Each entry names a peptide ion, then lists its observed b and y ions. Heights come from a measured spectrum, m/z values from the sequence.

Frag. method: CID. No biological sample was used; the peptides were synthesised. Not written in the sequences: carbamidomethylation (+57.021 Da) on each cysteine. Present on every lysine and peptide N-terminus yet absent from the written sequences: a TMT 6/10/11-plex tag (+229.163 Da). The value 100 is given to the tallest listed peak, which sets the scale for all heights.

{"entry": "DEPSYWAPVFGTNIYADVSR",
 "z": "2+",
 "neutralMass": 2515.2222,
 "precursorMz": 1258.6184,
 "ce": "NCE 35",
 "mz": [361.219, 474.240, 476.246, 547.283, 571.292, 621.809, 658.325, 710.347, 821.388, 823.431, 848.428, 929.960, 937.474, 973.476, 1007.467, 1022.002, 1038.521, 1078.504, 1086.523, 1095.543, 1175.557, 1242.611, 1274.625, 1341.680, 1421.694, 1438.733, 1478.715, 1509.770, 1579.763, 1693.806, 1695.849, 1806.890, 1858.912, 1945.944],
 "intensity": [3, 19, 3, 2, 1, 2, 8, 5, 29, 15, 1, 2, 11, 5, 41, 6, 4, 72, 7, 21, 9, 17, 5, 3, 16, 100, 4, 44, 2, 2, 26, 2, 2, 2],
 "ion": ["y3", "b2", "y4", "y5", "b3", "y11++", "b4", "y6", "b5", "y7", "y15++", "y16++", "y8", "y17++", "b6", "y18++", "y9", "b7", "y19++", "y10", "b8", "y11", "b9", "y12", "b10", "y13", "b11", "y14", "b12", "b13", "y15", "b14", "y16", "y17"]}

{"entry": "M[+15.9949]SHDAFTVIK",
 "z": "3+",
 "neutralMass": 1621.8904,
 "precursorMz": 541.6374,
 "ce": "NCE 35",
 "mz": [301.152, 358.665, 376.276, 377.206, 394.184, 454.294, 464.238, 467.718, 489.360, 511.808, 518.242, 567.776, 580.337, 588.428, 601.297, 624.318, 689.476, 716.323, 787.361, 836.544, 907.581, 934.429],
 "intensity": [1, 12, 51, 11, 34, 14, 2, 48, 100, 3, 24, 40, 1, 27, 4, 25, 24, 2, 4, 5, 2, 2],
 "ion": ["b3++", "b4++", "y1", "b1", "b5++", "y6++", "b2", "b6++", "y2", "y7++", "b7++", "b8++", "y8++", "y3", "b3", "b9++", "y4", "b4", "b5", "y5", "y6", "b6"]}

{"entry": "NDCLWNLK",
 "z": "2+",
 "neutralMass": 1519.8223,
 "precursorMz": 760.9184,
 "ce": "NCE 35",
 "mz": [344.213, 376.276, 459.240, 489.360, 603.403, 619.271, 732.355, 789.482, 902.566, 918.434, 1032.477, 1062.597, 1145.561, 1177.624],
 "intensity": [19, 43, 100, 30, 51, 29, 52, 47, 21, 31, 42, 92, 36, 17],
 "ion": ["b1", "y1", "b2", "y2", "y3", "b3", "b4", "y4", "y5", "b5", "b6", "y6", "b7", "y7"]}

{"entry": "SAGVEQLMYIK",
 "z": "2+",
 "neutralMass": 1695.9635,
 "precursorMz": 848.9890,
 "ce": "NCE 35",
 "mz": [317.202, 376.276, 388.239, 445.261, 489.360, 544.329, 577.328, 652.423, 655.373, 673.372, 690.892, 783.464, 801.430, 896.548, 914.514, 1024.606, 1045.555, 1153.649, 1208.618, 1252.717, 1309.739, 1321.702, 1380.776],
 "intensity": [19, 100, 21, 35, 54, 40, 3, 92, 3, 75, 8, 81, 63, 48, 74, 58, 83, 53, 68, 14, 33, 69, 27],
 "ion": ["b1", "y1", "b2", "b3", "y2", "b4", "y7++", "y3", "y9++", "b5", "y10++", "y4", "b6", "y5", "b7", "y6", "b8", "y7", "b9", "y8", "y9", "b10", "y10"]}

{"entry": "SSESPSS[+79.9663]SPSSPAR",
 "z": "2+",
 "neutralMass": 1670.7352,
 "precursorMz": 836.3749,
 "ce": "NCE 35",
 "mz": [317.202, 343.209, 404.234, 430.241, 517.273, 526.724, 533.277, 614.326, 620.309, 634.761, 701.358, 717.362, 804.394, 868.356, 955.388, 971.392, 1052.441, 1058.424, 1139.473, 1155.477, 1242.509, 1329.541, 1355.547, 1497.631],
 "intensity": [7, 10, 5, 4, 5, 1, 44, 36, 39, 3, 100, 21, 55, 4, 9, 1, 15, 1, 16, 3, 1, 3, 4, 4],
 "ion": ["b1", "y3", "b2", "y4", "y5", "y10++", "b3", "y6", "b4", "y12++", "y7", "b5", "b6", "y8", "y9", "b7", "y10", "b8", "y11", "b9", "b10", "b11", "y13", "b13"]}

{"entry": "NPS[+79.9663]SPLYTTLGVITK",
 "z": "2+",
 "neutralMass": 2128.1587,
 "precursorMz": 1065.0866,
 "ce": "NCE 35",
 "mz": [344.213, 376.276, 441.266, 477.323, 480.818, 531.342, 590.407, 608.264, 669.416, 689.476, 695.296, 746.497, 761.458, 792.349, 844.957, 859.581, 893.484, 905.433, 960.629, 1068.496, 1169.544, 1224.740, 1270.592, 1337.824, 1383.676, 1434.877, 1440.697, 1521.909, 1539.766, 1652.850, 1688.907, 1753.897, 1785.960],
 "intensity": [70, 100, 7, 40, 6, 35, 52, 5, 12, 17, 17, 72, 12, 40, 45, 52, 56, 41, 82, 9, 22, 45, 15, 17, 9, 87, 13, 61, 24, 18, 80, 20, 38],
 "ion": ["b1", "y1", "b2", "y2", "y7++", "y8++", "y3", "b3", "y10++", "y4", "b4", "y5", "y12++", "b5", "y13++", "y6", "y14++", "b6", "y7", "b7", "b8", "y9", "b9", "y10", "b10", "y11", "b11", "y12", "b12", "b13", "y13", "b14", "y14"]}